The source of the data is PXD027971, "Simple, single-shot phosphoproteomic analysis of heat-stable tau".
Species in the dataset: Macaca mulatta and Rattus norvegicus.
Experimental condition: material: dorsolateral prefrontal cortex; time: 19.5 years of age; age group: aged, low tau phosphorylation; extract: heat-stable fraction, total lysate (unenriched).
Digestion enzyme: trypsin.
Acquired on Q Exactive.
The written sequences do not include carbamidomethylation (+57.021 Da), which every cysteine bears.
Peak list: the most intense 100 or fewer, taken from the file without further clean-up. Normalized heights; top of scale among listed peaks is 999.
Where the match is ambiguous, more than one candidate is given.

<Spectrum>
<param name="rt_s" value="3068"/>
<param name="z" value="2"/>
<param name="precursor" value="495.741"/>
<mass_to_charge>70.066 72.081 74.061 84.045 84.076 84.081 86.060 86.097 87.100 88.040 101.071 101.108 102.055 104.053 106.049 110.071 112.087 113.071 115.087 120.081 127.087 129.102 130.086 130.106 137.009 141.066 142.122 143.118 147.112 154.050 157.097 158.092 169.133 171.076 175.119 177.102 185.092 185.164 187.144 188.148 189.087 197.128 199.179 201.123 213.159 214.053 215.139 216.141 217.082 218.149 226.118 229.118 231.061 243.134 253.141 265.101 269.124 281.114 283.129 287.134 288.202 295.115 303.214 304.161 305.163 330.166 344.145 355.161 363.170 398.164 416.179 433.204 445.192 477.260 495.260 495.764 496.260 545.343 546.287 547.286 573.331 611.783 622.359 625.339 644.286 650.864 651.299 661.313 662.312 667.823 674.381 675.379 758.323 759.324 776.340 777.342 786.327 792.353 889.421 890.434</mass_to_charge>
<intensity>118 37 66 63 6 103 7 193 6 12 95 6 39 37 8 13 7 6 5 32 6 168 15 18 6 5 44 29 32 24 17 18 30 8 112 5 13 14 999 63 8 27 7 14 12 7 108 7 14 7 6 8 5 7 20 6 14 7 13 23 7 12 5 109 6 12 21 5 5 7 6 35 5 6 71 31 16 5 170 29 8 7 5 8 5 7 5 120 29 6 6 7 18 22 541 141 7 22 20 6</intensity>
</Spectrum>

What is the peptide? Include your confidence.
TIDDLEER (confidence 95%)

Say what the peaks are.
a1 (74.06) | immonium E-H2O (84.05) | immonium L/I (86.10) | immonium L/I isotope (87.10) | immonium D (88.04) | immonium E (102.06) | immonium R-NH3 (112.09) | y1-NH3 (158.09) | y1 (175.12) | a2 (187.14) | a2 isotope (188.15) | b2-H2O (197.13) | internal ID-CO (201.12) | b2 (215.14) | b2 isotope (216.14) | internal ID (229.12) | internal DD (231.06) | internal LE (243.13) | y2-NH3 (287.13) | y2 (304.16) | y2 isotope (305.16) | b3 (330.17) | internal IDD (344.15) | y3-NH3 (416.18) | y3 (433.20) | b4 (445.19) | y4 (546.29) | y4 isotope (547.29) | y5-NH3 (644.29) | y5 (661.31) | y5 isotope (662.31) | y6-H2O (758.32) | y6 (776.34) | y6 isotope (777.34) | y7 (889.42)